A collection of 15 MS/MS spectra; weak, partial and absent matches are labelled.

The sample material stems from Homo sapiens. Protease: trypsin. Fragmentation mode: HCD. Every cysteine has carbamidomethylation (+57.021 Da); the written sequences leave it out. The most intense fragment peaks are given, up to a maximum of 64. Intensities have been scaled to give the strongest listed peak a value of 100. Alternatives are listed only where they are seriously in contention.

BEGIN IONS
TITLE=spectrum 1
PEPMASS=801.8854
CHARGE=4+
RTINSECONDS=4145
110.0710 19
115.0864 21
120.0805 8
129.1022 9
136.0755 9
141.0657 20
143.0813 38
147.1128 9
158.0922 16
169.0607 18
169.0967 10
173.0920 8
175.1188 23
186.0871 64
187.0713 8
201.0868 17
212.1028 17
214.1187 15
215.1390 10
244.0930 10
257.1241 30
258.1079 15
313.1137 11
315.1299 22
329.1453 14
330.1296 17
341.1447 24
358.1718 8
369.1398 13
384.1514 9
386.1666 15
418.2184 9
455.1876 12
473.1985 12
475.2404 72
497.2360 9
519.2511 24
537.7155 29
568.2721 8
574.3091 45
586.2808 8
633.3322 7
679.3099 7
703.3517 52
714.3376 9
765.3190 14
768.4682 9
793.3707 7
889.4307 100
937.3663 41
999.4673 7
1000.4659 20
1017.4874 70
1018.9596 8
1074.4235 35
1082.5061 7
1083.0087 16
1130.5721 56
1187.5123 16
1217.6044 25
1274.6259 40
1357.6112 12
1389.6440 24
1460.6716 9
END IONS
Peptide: ANAEELANNLKQEGHNLGLLHGDMDQSER at M+1 [0.80]; ANAEELANNLKQEGHN[Deamidated]LGLLHGDMDQSER [0.05]
Protein's organism: Homo sapiens; Precursor neutral mass: 3203.512 Da (M+1 peak)
Fragment ions (top candidate): 110.0710 immonium H, 158.0922 a2, 169.0607 b2-NH3, 175.1188 y1, 186.0871 b2, 257.1241 b3, 315.1299 int(NAE), 330.1296 int(AEE), 358.1718 a4, 369.1398 b4-NH3, 386.1666 b4, 519.2511 y4, 537.7155 y9++, 679.3099 y12++, 765.3190 y6, 937.3663 y8, 1074.4235 y9, 1082.5061 y19++, 1083.0087 y19++ isotope, 1187.5123 y10, 1357.6112 y12

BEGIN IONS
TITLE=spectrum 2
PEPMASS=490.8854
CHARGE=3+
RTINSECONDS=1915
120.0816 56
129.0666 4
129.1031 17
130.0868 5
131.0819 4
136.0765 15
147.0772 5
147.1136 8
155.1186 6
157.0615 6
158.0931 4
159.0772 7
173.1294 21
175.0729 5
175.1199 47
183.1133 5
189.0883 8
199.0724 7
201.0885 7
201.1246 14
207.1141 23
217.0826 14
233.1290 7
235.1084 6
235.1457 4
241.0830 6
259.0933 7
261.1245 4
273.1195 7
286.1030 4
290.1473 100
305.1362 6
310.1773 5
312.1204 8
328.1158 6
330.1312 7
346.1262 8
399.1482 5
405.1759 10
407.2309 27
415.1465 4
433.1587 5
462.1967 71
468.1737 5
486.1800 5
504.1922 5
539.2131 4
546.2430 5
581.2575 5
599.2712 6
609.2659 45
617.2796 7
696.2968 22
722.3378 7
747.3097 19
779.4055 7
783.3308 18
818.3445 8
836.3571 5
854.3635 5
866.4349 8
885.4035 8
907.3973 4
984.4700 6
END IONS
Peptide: LSSQ[Deamidated]EAASSFGDDR [0.99]
Modified residues: deamidation on Q4; Intensity explained: 75%; Protein's organism: Homo sapiens; Precursor neutral mass: 1469.634 Da
Fragment ions: 120.0816 immonium F, 131.0819 int(AS-CO), 147.0772 int(SS-CO), 157.0615 int(SS-H2O), 158.0931 y1-NH3, 159.0772 int(AS), 173.1294 a2, 175.0729 int(SS), 175.1199 y1, 183.1133 b2-H2O, 189.0883 int(SQ[Deamidated]-CO), 199.0724 int(SQ[Deamidated]-H2O), 201.0885 int(EA), 201.1246 b2, 207.1141 int(SF-CO), 217.0826 int(SQ[Deamidated]), 235.1084 int(SF), 241.0830 int(Q[Deamidated]E-H2O), 259.0933 int(Q[Deamidated]E), 273.1195 y2-NH3, 290.1473 y2, 305.1362 y5++, 312.1204 int(Q[Deamidated]EA-H2O), 328.1158 int(SQ[Deamidated]E-H2O), 330.1312 int(Q[Deamidated]EA), 346.1262 int(SQ[Deamidated]E), 405.1759 y3, 433.1587 int(SSQ[Deamidated]E), 462.1967 y4, 546.2430 b5, 599.2712 b6-H2O, 609.2659 y5, 617.2796 b6, 696.2968 y6, 783.3308 y7, 836.3571 y8-H2O, 854.3635 y8, 907.3973 y9-H2O

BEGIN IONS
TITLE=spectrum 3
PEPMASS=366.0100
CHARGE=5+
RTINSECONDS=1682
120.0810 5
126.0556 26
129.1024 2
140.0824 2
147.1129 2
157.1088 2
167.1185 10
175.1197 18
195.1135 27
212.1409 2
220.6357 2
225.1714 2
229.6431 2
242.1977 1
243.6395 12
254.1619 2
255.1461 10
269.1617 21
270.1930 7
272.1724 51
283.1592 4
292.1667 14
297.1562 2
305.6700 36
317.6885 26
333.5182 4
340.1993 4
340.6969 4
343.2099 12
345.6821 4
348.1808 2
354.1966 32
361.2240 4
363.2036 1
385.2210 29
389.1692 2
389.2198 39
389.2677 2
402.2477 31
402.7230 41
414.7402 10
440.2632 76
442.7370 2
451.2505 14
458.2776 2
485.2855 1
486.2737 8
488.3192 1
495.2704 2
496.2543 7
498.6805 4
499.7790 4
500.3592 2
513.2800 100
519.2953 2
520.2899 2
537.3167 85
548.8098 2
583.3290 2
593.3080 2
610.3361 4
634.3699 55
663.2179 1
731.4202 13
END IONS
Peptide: RIDQPPPPPPPPPPAPR [0.99]
Modified residues: none; Intensity explained: 86%; Protein's organism: Homo sapiens; Precursor neutral mass: 1825.014 Da
Fragment ions: 157.1088 y1-H2O, 167.1185 int(PP-CO), 175.1197 y1, 195.1135 int(PP), 220.6357 y4++, 242.1977 a2, 254.1619 y2-H2O, 255.1461 y2-NH3, 269.1617 y5++, 270.1930 b2, 272.1724 y2, 292.1667 int(PPP), 297.1562 b5-NH3++, 305.6700 b5++, 317.6885 y6++, 343.2099 y3, 345.6821 b6-NH3++, 354.1966 b6++, 363.2036 int(PPPA), 385.2210 b3, 389.2198 int(PPPP), 402.7230 b7++, 414.7402 y8++, 440.2632 y4, 442.7370 b8-NH3++, 451.2505 b8++, 485.2855 a4, 486.2737 int(PPPPP), 495.2704 b4-H2O, 496.2543 b4-NH3, 499.7790 b9++, 513.2800 b4, 520.2899 y5-NH3, 537.3167 y5, 583.3290 int(PPPPPP), 593.3080 b5-NH3, 610.3361 b5, 634.3699 y6, 731.4202 y7

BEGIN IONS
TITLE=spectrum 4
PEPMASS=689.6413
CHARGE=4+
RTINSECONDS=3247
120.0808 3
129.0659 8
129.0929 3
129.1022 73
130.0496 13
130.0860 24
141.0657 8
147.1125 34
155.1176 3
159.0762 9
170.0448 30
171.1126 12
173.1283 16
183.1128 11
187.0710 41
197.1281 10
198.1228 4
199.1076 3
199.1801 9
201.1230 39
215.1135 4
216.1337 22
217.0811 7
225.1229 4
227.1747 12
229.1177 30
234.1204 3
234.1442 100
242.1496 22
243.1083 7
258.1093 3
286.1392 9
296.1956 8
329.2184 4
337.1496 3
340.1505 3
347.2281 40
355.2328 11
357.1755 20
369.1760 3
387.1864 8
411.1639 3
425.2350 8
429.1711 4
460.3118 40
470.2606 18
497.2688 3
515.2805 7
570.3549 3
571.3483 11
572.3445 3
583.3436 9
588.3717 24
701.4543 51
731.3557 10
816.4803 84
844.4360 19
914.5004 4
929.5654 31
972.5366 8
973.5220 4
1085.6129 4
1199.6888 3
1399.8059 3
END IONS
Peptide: IGDTKSEIKILSIGGGAGEIDLQILSK [0.99]
Modified residues: none; Intensity explained: 86%; Protein's organism: Homo sapiens; Precursor neutral mass: 2754.536 Da
Fragment ions: 129.0659 int(GA), 129.1022 y1-H2O, 130.0860 y1-NH3, 147.1125 y1, 159.0762 int(GE-CO), 171.1126 b2, 173.1283 int(LS-CO), 183.1128 int(LS-H2O), 187.0710 int(GE), 199.1801 int(IL-CO), 201.1230 int(LS), 216.1337 y2-H2O, 217.0811 int(DT), 227.1747 int(IL), 229.1177 int(ID), 234.1442 y2, 242.1496 int(LQ), 243.1083 int(GGGA), 258.1093 int(AGE), 286.1392 b3, 329.2184 y3-H2O, 347.2281 y3, 355.2328 int(LQI), 357.1755 b7-H2O++, 369.1760 b4-H2O, 387.1864 b4, 460.3118 y4, 470.2606 int(IDLQ), 497.2688 b5-H2O, 515.2805 b5, 570.3549 y5-H2O, 571.3483 y5-NH3, 588.3717 y5, 701.4543 y6, 731.3557 b7, 816.4803 y7, 844.4360 b8, 929.5654 y8, 972.5366 b9, 1085.6129 b10

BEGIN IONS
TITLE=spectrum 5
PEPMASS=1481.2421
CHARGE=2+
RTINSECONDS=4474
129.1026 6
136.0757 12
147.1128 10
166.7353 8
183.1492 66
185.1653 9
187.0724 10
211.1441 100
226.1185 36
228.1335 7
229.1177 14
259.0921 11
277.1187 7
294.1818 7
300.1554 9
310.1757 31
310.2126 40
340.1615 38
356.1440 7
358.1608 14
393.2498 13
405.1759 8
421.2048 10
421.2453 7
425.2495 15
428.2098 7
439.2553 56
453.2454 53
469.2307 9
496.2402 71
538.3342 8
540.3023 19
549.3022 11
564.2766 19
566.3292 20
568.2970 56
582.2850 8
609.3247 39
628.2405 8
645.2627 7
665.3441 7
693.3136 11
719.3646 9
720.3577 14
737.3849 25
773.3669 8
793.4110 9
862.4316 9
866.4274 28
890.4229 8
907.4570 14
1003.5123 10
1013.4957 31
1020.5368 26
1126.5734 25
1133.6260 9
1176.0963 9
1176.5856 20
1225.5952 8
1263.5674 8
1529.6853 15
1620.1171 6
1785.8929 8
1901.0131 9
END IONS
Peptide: PLVEEPQNLIK[Carbamyl]QNCELFEQLGEYK [0.99]
Modified residues: carbamylation on K11; Intensity explained: 81%; Protein's organism: Homo sapiens; Precursor neutral mass: 2960.470 Da
Fragment ions: 129.1026 y1-H2O, 136.0757 immonium Y, 147.1128 y1, 183.1492 a2, 187.0724 int(GE), 211.1441 b2, 226.1185 int(PQ), 228.1335 int(NL), 229.1177 int(VE), 259.0921 int(EE), 277.1187 int(FE), 300.1554 int(LGE), 310.1757 y2, 310.2126 b3, 340.1615 int(PQN), 356.1440 int(EEP), 358.1608 int(VEE), 405.1759 int(FEQ), 421.2048 y3-H2O, 421.2453 b4-H2O, 439.2553 b4, 453.2454 int(PQNL), 496.2402 y4, 540.3023 a5, 566.3292 int(PQNLI), 568.2970 b5, 609.3247 y5, 665.3441 b6, 719.3646 y6-H2O, 720.3577 y6-NH3, 737.3849 y6, 793.4110 b7, 866.4274 y7, 890.4229 b8-NH3, 907.4570 b8, 1003.5123 b9-NH3, 1013.4957 y8, 1020.5368 b9, 1126.5734 y9, 1133.6260 b10, 1529.6853 y12

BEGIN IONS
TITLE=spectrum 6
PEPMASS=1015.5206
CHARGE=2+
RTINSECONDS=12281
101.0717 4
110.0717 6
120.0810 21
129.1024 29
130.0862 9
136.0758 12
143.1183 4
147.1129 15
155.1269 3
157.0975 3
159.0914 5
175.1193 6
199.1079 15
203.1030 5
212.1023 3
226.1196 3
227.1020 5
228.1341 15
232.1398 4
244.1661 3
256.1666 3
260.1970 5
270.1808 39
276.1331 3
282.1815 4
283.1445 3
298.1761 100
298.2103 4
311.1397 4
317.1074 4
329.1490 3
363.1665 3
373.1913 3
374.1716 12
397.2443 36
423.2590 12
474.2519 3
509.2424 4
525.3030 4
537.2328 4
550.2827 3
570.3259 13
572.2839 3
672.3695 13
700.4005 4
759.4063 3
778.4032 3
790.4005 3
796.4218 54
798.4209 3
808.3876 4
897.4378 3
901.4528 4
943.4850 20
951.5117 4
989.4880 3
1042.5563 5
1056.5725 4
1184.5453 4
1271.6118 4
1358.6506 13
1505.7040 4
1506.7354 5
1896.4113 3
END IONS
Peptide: [Acetyl]-VGVVQFSNDVFPEFYLK [0.99]
Modified residues: acetylation on the N-terminus; Intensity explained: 83%; Protein's organism: Homo sapiens; Precursor neutral mass: 2029.027 Da
Fragment ions: 101.0717 immonium Q, 120.0810 immonium F, 129.1024 y1-H2O, 130.0862 y1-NH3, 136.0758 immonium Y, 147.1129 y1, 157.0975 int(GV), 199.1079 b2, 227.1020 int(PE), 228.1341 int(VQ), 256.1666 int(GVV), 260.1970 y2, 270.1808 a3, 276.1331 int(QF), 283.1445 int(FY-CO), 298.1761 b3, 311.1397 int(FY), 317.1074 int(SND), 363.1665 int(QFS), 374.1716 int(FPE), 397.2443 b4, 423.2590 y3, 525.3030 b5, 537.2328 int(PEFY), 570.3259 y4, 672.3695 b6, 759.4063 b7, 778.4032 y6-H2O, 796.4218 y6, 808.3876 y13-H2O++, 943.4850 y7, 1042.5563 y8, 1271.6118 y10, 1358.6506 y11, 1505.7040 y12

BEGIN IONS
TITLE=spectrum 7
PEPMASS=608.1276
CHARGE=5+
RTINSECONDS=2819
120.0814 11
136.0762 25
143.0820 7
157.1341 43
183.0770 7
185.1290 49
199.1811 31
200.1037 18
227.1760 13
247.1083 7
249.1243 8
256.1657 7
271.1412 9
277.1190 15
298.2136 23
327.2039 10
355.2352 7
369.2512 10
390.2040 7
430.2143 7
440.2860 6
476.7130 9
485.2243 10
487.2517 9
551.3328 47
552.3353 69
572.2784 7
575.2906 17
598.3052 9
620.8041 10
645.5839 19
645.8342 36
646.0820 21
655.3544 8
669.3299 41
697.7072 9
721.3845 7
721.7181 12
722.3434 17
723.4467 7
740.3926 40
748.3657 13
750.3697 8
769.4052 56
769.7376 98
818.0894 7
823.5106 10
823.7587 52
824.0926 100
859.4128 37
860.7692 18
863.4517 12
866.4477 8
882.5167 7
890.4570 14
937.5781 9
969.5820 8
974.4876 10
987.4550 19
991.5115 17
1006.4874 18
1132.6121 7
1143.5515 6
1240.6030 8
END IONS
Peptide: ALIAAQYSGAQVRVLSAPPHFHFGQTNR [0.99]
Modified residues: none; Intensity explained: 63%; Protein's organism: Homo sapiens; Precursor neutral mass: 3035.602 Da
Fragment ions: 120.0814 immonium F, 136.0762 immonium Y, 143.0820 int(AA), 157.1341 a2, 185.1290 b2, 199.1811 int(LI-CO), 200.1037 int(AQ), 227.1760 int(LI), 256.1657 int(IAA), 271.1412 int(AAQ), 298.2136 b3, 369.2512 b4, 430.2143 y7++, 440.2860 b5, 572.2784 y9++, 575.2906 y5, 620.8041 y10++, 669.3299 y11++, 697.7072 y18+++, 721.3845 y19+++, 721.7181 y19+++ isotope, 740.3926 y20+++, 748.3657 y13++, 769.4052 y21+++, 769.7376 y21+++ isotope, 823.7587 y22+++, 824.0926 y22+++ isotope, 859.4128 y7, 866.4477 y23+++, 1006.4874 y8, 1143.5515 y9, 1240.6030 y10

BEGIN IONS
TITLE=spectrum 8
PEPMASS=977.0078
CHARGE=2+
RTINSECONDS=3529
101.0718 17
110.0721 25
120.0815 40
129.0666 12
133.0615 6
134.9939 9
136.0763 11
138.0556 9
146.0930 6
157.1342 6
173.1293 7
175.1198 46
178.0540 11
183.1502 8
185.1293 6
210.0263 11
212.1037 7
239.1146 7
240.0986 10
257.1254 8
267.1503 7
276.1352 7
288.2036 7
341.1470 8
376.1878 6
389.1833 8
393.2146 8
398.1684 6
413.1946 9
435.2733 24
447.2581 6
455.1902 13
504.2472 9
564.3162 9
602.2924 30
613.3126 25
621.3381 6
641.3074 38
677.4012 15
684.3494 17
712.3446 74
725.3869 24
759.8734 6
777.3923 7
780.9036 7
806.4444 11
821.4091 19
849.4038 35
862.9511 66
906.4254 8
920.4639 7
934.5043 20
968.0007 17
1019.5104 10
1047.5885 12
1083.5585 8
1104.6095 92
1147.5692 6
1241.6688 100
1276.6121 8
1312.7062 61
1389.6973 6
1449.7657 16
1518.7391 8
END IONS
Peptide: IDFQHAHGLQELEFIR [0.99]
Modified residues: none; Intensity explained: 80%; Protein's organism: Homo sapiens; Precursor neutral mass: 1952.001 Da
Fragment ions: 101.0718 immonium Q, 110.0721 immonium H, 120.0815 immonium F, 175.1198 y1, 276.1352 int(FQ), 288.2036 y2, 376.1878 b3, 413.1946 int(FQH), 435.2733 y3, 504.2472 b4, 564.3162 y4, 613.3126 a5, 621.3381 y10++, 641.3074 b5, 677.4012 y5, 684.3494 a6, 712.3446 b6, 725.3869 y12++, 759.8734 b13++, 780.9036 y13-NH3++, 806.4444 y6, 821.4091 a7, 849.4038 b7, 862.9511 y14++, 906.4254 b8, 920.4639 y15++, 934.5043 y7, 968.0007 p-H2O++, 1019.5104 b9, 1047.5885 y8, 1104.6095 y9, 1147.5692 b10, 1241.6688 y10, 1276.6121 b11, 1312.7062 y11, 1389.6973 b12, 1449.7657 y12, 1518.7391 b13

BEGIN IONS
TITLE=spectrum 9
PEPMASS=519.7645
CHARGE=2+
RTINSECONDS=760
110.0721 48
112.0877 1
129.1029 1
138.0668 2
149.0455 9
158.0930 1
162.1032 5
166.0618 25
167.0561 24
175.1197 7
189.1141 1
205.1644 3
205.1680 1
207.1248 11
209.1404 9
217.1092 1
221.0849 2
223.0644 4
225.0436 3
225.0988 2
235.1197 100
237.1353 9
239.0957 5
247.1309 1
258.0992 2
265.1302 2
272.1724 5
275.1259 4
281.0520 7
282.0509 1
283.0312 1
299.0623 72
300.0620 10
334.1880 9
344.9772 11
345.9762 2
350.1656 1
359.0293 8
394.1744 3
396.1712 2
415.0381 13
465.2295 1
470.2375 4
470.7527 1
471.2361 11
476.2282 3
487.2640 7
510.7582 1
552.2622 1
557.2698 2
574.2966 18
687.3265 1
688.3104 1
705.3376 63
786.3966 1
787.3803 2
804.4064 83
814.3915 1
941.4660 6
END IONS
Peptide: PHVMSPTNR [0.99]
Modified residues: none; Intensity explained: 63%; Protein's organism: Homo sapiens; Precursor neutral mass: 1037.514 Da
Fragment ions: 110.0721 immonium H, 112.0877 immonium R-NH3, 158.0930 y1-NH3, 175.1197 y1, 207.1248 a2, 209.1404 int(HV-CO), 217.1092 b2-H2O, 235.1197 b2, 237.1353 int(HV), 334.1880 b3, 465.2295 b4, 470.2375 y4-NH3, 471.2361 y8++, 487.2640 y4, 510.7582 p-H2O++, 552.2622 b5, 557.2698 y5-NH3, 574.2966 y5, 687.3265 y6-H2O, 688.3104 y6-NH3, 705.3376 y6, 786.3966 y7-H2O, 787.3803 y7-NH3, 804.4064 y7, 941.4660 y8

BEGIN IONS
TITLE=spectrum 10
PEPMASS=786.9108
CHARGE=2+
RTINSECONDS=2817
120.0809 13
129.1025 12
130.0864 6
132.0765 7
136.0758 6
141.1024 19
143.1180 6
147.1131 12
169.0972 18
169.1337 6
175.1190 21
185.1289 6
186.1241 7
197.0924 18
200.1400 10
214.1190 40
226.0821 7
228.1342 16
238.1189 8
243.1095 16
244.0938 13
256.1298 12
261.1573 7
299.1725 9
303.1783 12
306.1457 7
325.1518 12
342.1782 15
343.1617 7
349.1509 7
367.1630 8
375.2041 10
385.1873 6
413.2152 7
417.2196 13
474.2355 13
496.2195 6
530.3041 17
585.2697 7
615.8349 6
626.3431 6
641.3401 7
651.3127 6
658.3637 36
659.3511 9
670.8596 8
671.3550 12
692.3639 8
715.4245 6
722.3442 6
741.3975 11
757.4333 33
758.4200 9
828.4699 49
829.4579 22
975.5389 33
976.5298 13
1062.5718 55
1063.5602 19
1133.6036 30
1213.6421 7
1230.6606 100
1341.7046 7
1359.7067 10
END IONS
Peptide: VNQ[Deamidated]PASFAVQLNGAR [0.98]
Modified residues: deamidation on Q3; Intensity explained: 73%; Protein's organism: Homo sapiens; Precursor neutral mass: 1571.807 Da
Fragment ions: 120.0809 immonium F, 141.1024 int(PA-CO), 169.0972 int(PA), 175.1190 y1, 186.1241 a2, 197.0924 b2-NH3, 200.1400 int(VQ-CO), 214.1190 b2, 228.1342 int(VQ), 238.1189 int(PAS-H2O), 243.1095 int(NGA), 244.0938 int(NQ[Deamidated]), 256.1298 int(PAS), 299.1725 int(AVQ), 303.1783 y3, 306.1457 int(ASF), 325.1518 b3-H2O, 343.1617 b3, 413.2152 int(QLNG), 417.2196 y4, 474.2355 int(PASFA), 530.3041 y5, 615.8349 y12++, 641.3401 y6-NH3, 658.3637 y6, 671.3550 y13-H2O++, 757.4333 y7, 828.4699 y8, 975.5389 y9, 1062.5718 y10, 1133.6036 y11, 1213.6421 y12-NH3, 1230.6606 y12, 1341.7046 y13-H2O, 1359.7067 y13

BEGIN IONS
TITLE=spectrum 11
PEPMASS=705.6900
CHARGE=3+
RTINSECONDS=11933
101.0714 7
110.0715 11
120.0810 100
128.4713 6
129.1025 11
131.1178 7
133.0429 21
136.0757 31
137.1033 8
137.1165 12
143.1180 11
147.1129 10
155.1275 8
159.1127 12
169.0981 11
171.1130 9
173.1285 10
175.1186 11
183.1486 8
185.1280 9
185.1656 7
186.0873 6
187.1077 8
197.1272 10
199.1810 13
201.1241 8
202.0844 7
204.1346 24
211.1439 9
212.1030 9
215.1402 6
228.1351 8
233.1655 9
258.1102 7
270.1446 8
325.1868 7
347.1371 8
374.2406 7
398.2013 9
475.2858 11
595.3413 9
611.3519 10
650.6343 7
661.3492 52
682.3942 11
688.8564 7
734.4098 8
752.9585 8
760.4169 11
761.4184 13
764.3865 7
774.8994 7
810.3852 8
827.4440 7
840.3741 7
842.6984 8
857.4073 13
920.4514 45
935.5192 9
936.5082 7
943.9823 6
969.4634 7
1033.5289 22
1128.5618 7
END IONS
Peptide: SVTQGFSFNILCVGETGIGK at M+1 [0.65]; SVTQGFSFN[Deamidated]ILCVGETGIGK [0.20]
Protein's organism: Homo sapiens; Precursor neutral mass: 2114.048 Da (M+1 peak)
Fragment ions (top candidate): 101.0714 immonium Q, 120.0810 immonium F, 129.1025 y1-H2O, 133.0429 immonium C(cam), 143.1180 int(GI-CO), 147.1129 y1, 159.1127 y3++, 169.0981 b2-H2O, 171.1130 int(GI), 173.1285 int(VT-CO), 186.0873 int(QG), 187.1077 b2, 201.1241 int(VT), 204.1346 y2, 228.1351 int(NI), 270.1446 b3-H2O, 374.2406 y4, 398.2013 b4-H2O, 475.2858 y5, 661.3492 y7, 760.4169 y8, 761.4184 y8 isotope, 920.4514 y9, 1033.5289 y10

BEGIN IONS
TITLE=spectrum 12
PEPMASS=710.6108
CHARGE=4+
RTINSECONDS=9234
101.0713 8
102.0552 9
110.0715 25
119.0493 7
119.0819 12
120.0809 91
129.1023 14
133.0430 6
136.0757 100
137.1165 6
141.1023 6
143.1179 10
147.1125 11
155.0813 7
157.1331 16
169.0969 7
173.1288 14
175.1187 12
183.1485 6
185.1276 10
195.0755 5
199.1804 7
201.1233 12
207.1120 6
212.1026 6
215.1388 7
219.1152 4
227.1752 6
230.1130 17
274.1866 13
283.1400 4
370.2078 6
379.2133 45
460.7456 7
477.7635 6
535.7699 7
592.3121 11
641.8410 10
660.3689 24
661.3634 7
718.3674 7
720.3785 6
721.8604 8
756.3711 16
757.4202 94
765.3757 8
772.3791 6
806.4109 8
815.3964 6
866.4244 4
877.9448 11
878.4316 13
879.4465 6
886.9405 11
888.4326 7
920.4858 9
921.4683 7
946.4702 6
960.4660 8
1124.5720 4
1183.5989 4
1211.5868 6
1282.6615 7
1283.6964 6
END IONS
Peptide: TQPLQHHN[Deamidated]LLVCSVSGFYPGSIEVR [0.60]; TQPLQ[Deamidated]HHNLLVCSVSGFYPGSIEVR [0.40]
Precursor neutral mass: 2838.414 Da
Fragment ions (top candidate): 101.0713 immonium Q, 102.0552 immonium E, 110.0715 immonium H, 120.0809 immonium F, 133.0430 immonium C(cam), 136.0757 immonium Y, 155.0813 int(PG), 173.1288 int(SI-CO), 175.1187 y1, 199.1804 int(LL-CO), 201.1233 int(SI), 212.1026 b2-H2O, 227.1752 int(LL), 230.1130 b2, 274.1866 y2, 370.2078 y7-H2O++, 379.2133 y7++, 460.7456 y8++, 535.7699 b9++, 592.3121 b10++, 641.8410 b11++, 660.3689 y6, 721.8604 b12++, 756.3711 b13-H2O++, 757.4202 y7, 765.3757 b13++, 806.4109 b14-NH3++, 877.9448 b16-H2O++, 878.4316 b16-NH3++, 886.9405 b16++, 920.4858 y8, 960.4660 b17++, 1124.5720 y10, 1211.5868 y11

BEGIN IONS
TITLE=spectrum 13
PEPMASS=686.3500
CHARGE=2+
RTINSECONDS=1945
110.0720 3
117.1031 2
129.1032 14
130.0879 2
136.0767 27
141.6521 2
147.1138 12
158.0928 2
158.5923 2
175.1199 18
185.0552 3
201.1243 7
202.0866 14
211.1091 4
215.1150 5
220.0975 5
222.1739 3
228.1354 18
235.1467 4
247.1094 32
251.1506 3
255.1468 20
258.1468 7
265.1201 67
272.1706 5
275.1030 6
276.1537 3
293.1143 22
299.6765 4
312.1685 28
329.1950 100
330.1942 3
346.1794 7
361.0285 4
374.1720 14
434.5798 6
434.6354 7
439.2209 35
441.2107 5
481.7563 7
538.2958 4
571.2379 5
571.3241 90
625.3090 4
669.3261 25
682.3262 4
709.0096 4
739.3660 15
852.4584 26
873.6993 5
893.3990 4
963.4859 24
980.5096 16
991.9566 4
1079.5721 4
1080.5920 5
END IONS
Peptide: EYVQ[Deamidated]LISVYEK [0.70]; EYVQLISVYEK at M+1 [0.20]
Protein's organism: Homo sapiens; Precursor neutral mass: 1370.685 Da
Fragment ions (top candidate): 129.1032 y1-H2O, 130.0879 y1-NH3, 136.0767 immonium Y, 147.1138 y1, 258.1468 y2-H2O, 265.1201 a2, 275.1030 b2-H2O, 276.1537 y2, 293.1143 b2, 374.1720 b3-H2O, 439.2209 y3, 481.7563 y8-H2O++, 538.2958 y4, 625.3090 y5, 963.4859 y8-NH3

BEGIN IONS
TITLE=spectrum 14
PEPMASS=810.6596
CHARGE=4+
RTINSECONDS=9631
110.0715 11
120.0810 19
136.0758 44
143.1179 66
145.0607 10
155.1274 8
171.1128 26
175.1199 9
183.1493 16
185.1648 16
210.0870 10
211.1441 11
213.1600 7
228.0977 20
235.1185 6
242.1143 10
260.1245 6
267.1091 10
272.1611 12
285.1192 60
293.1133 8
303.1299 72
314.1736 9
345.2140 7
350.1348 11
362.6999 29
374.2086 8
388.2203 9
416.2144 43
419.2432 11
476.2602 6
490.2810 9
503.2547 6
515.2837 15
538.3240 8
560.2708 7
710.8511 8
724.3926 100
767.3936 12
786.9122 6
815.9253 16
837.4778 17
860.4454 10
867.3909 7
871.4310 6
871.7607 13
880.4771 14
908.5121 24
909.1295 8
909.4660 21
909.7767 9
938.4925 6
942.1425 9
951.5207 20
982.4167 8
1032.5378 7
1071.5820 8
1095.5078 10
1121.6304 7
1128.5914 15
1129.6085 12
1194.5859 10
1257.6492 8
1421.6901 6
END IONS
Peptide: [Carbamyl]-TTGIVLDSGDGVTHNVPIYEGYALPHAIMR [0.99]
Modified residues: carbamylation on the N-terminus; Intensity explained: 79%; Precursor neutral mass: 3238.609 Da
Fragment ions: 110.0715 immonium H, 136.0758 immonium Y, 143.1179 int(GI-CO), 145.0607 b1, 171.1128 int(GI), 175.1199 y1, 183.1493 int(PI-CO), 185.1648 int(IV-CO), 211.1441 int(PI), 213.1600 int(IV), 228.0977 b2-H2O, 235.1185 int(PH), 272.1611 int(TGI), 285.1192 b3-H2O, 293.1133 int(YE), 303.1299 b3, 314.1736 y5++, 350.1348 int(YEG), 362.6999 y6++, 374.2086 int(PIY), 388.2203 a4, 416.2144 b4, 419.2432 y3, 490.2810 y4, 515.2837 b5, 560.2708 int(PIYEG), 710.8511 y12++, 724.3926 y6, 767.3936 y13++, 815.9253 y14++, 837.4778 y7, 871.4310 y24+++, 871.7607 y24+++ isotope, 908.5121 y8, 909.1295 y25+++, 909.4660 y25+++ isotope, 942.1425 y26+++, 1032.5378 y29+++, 1071.5820 y9, 1128.5914 y10, 1257.6492 y11

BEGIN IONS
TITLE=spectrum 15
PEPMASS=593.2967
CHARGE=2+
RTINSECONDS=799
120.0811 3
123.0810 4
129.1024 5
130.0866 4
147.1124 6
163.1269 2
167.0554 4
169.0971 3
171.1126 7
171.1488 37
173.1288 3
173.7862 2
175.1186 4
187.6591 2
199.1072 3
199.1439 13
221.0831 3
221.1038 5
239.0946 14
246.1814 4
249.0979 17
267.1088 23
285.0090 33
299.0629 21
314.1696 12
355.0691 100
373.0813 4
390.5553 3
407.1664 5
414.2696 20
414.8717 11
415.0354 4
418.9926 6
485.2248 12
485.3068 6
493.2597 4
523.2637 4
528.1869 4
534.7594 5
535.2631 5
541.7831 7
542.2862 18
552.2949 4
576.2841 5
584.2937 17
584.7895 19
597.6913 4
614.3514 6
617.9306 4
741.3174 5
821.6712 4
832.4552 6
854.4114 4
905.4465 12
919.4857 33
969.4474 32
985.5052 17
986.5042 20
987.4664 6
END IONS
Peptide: EHSAFQ[Deamidated]APAVK [0.99]
Modified residues: deamidation on Q6; Intensity explained: 27%; Protein's organism: Homo sapiens; Precursor neutral mass: 1184.579 Da
Fragment ions: 120.0811 immonium F, 129.1024 y1-H2O, 130.0866 y1-NH3, 147.1124 y1, 246.1814 y2, 249.0979 b2-H2O, 267.1088 b2, 407.1664 b4-H2O, 414.2696 y4, 485.3068 y5, 584.2937 p-H2O++, 584.7895 p-NH3++, 614.3514 y6, 832.4552 y8, 919.4857 y9